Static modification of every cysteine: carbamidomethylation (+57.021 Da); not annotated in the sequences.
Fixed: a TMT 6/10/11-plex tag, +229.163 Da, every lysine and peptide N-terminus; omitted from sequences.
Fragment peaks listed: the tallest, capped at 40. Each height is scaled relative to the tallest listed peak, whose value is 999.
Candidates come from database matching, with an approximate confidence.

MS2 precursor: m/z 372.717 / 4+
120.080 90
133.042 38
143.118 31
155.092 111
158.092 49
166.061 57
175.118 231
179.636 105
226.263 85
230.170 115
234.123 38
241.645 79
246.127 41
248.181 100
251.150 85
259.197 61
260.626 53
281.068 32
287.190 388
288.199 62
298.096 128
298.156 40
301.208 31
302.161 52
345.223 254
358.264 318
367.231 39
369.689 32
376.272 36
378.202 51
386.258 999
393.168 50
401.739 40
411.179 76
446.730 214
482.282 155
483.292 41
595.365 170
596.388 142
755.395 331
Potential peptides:
  GVPLHCLHGLR [confident, 99%]
PTMs: only the fixed ones; Molecular formula: C63[13C]4H111N20[15N]O15S; Calculated mass: 1486.8394 Da; Cleavages seen: 9 of 10; From protein: Serine/threonine-protein kinase 11-interacting protein (STK11IP, Q8N1F8); Protein positions: 117-127; Organism: Homo sapiens; Residues whose order the peaks leave open: P3-L4
Explained peaks: 175.118 is y_1 +R | 288.199 is y_2 +L | 345.223 is y_3 +G | 482.282 is y_4 +H | 241.645 is y_4^2 | 595.365 is y_5 +L | 755.395 is y_6 +C | 378.202 is y_6^2 | 446.730 is y_7^2 +H | 298.156 is y_7^3 | 287.190 is b_1 +G | 386.258 is b_2 +V | 367.231 is b_5^2 +PLH | 158.092 is y_1-NH3 | 369.689 is y_6-NH3^2 | 259.197 is a_1 | 358.264 is a_2 | 251.150 is LH internal | 298.096 is HC internal | 411.179 is LHC internal | 133.042 is imm. C(cam) | 230.170 is cleaved tag

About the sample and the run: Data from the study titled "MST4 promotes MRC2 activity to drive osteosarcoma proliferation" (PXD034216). Material from Homo sapiens was analysed. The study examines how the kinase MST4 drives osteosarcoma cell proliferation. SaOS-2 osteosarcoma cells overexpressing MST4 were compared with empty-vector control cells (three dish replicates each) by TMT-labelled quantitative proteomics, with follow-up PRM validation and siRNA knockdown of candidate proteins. Sample conditions: strain: SaOS-2; material: osteosarcoma cells; tmt mix: MST4 overexpression and empty vector control, three replicates each. Proteolysis: trypsin. MS instrument: Orbitrap Fusion | fragmentation: HCD.